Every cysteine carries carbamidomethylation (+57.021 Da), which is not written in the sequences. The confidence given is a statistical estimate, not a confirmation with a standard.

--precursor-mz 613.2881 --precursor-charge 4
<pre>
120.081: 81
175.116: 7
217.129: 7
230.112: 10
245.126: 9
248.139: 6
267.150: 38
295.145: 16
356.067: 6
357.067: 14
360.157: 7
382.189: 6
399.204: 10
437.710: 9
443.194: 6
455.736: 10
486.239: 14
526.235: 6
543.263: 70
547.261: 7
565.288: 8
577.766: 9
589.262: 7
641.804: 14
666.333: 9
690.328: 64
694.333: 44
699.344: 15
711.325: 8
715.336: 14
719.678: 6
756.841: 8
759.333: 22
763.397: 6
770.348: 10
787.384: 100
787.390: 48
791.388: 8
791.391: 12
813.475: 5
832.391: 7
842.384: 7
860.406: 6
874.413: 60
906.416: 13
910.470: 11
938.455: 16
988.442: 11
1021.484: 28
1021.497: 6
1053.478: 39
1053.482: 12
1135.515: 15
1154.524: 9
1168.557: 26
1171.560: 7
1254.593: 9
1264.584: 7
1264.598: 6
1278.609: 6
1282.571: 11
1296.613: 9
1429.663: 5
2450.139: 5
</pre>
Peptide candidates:
- FFNREPFDTQFFSPFGSSHR (prob. 99%)
Chemical formula: C115H152N30O31 | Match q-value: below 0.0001 | Neutral mass: 2449.123 Da | Order taken from the database: N3-R4, S18-H19
Annotation: Imm-F = 120.08, y1+ = 175.12, int TQ = 230.11, int PF = 245.13, a2+ = 267.15, b2+ = 295.15, int PFD = 360.16, y3-NH3+ = 382.19, y3+ = 399.20, y8++ = 437.71, y4+ = 486.24, y5-NH3+ = 526.24, y5+ = 543.26, int FNRE = 547.26, b4+ = 565.29, b9++ = 577.77, int PFDTQ = 589.26, b10++ = 641.80, a5+ = 666.33, y6+ = 690.33, b5+ = 694.33, y12++ = 699.34, b11++ = 715.34, y13++ = 756.84, b19+++ = 759.33, y7-NH3+ = 770.35, y7+ = 787.38, b6+ = 791.39, b13++ = 832.39, y8+ = 874.41, b7+ = 938.46, y9+ = 1021.48, b8+ = 1053.48, b9+ = 1154.52, y10+ = 1168.56, a10+ = 1254.59, b10-H2O+ = 1264.58, y11-H2O+ = 1278.61, b10+ = 1282.57, y11+ = 1296.61, b11+ = 1429.66, parent+ = 2450.14

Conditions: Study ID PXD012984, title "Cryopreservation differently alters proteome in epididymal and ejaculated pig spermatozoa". Sample origin: Sus scrofa domesticus. The sample: material: spermatozoa. Proteins were subjected to digestion with trypsin. Spectra were acquired on TripleTOF 5600.